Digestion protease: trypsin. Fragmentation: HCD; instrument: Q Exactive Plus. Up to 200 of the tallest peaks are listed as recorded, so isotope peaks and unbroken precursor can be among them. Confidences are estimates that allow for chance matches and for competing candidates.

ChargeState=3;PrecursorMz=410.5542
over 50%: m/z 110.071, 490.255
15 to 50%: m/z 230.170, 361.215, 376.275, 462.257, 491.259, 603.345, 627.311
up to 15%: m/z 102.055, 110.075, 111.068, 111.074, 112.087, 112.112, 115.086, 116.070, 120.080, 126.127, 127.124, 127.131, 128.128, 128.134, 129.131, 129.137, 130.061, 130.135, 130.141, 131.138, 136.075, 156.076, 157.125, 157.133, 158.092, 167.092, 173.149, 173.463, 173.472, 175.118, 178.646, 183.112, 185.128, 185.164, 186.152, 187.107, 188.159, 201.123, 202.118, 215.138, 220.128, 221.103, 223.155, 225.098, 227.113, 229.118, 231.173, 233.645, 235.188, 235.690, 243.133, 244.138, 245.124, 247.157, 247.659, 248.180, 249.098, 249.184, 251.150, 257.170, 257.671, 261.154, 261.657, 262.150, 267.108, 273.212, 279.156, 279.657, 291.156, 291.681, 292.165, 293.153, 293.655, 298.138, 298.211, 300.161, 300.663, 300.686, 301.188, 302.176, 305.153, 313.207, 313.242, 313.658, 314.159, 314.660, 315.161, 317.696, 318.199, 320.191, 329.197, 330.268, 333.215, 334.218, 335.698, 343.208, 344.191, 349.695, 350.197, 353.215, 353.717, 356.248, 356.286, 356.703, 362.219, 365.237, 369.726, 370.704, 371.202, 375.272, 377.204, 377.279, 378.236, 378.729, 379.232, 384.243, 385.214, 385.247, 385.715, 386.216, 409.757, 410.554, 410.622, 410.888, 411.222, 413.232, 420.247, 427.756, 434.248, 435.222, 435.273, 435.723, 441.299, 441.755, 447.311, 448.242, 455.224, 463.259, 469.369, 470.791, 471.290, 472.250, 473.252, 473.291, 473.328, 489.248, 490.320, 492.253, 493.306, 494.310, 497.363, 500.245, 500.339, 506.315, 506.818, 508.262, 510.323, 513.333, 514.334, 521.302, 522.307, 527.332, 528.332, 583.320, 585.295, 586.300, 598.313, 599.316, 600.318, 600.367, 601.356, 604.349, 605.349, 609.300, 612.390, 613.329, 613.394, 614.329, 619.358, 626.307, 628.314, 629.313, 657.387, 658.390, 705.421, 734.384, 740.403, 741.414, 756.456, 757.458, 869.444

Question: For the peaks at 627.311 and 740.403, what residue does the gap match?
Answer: The residue mass of leucine or isoleucine (L/I) is 113.084, which matches the gap of 113.092.

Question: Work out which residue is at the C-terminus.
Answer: Arginine, R.

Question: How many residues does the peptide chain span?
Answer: Peptide length = 8 residues.

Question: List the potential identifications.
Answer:
1) (tmt)-MEHIEVSR (prob. 0.99)

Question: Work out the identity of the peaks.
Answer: imm. E 102.055, imm. H 110.071, imm. H isotope 111.074, imm. R-NH3 112.087, tag reporter 126.127, tag reporter 127.124, tag reporter 127.131, tag reporter 128.128, tag reporter 128.134, tag reporter 129.131, tag reporter 129.137, tag reporter 130.135, tag reporter 130.141, tag reporter 131.138, y1-NH3 158.092, y1 175.118, VS internal 187.107, EV-CO internal 201.123, IE-CO internal 215.138, HI-CO internal 223.155, EV internal 229.118, intact tag 230.170, intact tag isotope 231.173, IE internal 243.133, y2-H2O 244.138, y2-NH3 245.124, EH-H2O internal 249.098, HI internal 251.150, y2 262.150, EH internal 267.108, y5++ 302.176, b3-H2O++ 305.153, b3++ 314.159, b3++ isotope 314.660, b3++ 2nd isotope 315.161, a1 333.215, a1 isotope 334.218, y3-H2O 343.208, y3-NH3 344.191, b1 361.215, b1 isotope 362.219, b4++ 370.704, b4++ isotope 371.202, prec+++ 410.554, prec+++ isotope 410.888, prec+++ 2nd isotope 411.222, b5++ 435.222, b5++ isotope 435.723, a2 462.257, a2 isotope 463.259, y4-H2O 472.250, y4-H2O isotope 473.252, b2 490.255, b2 isotope 491.259, a3 599.316, a3 isotope 600.318, y5 603.345, y5 isotope 604.349, y5 2nd isotope 605.349, b3-H2O 609.300, b3 627.311, b3 isotope 628.314, b3 2nd isotope 629.313, b4 740.403, b5 869.444

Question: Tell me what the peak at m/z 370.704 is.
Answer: It is b4++ at m/z 370.704: the first 4 residues (MEHI), charge 2+.

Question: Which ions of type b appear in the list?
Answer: b1, b2, b3, b4 and b5.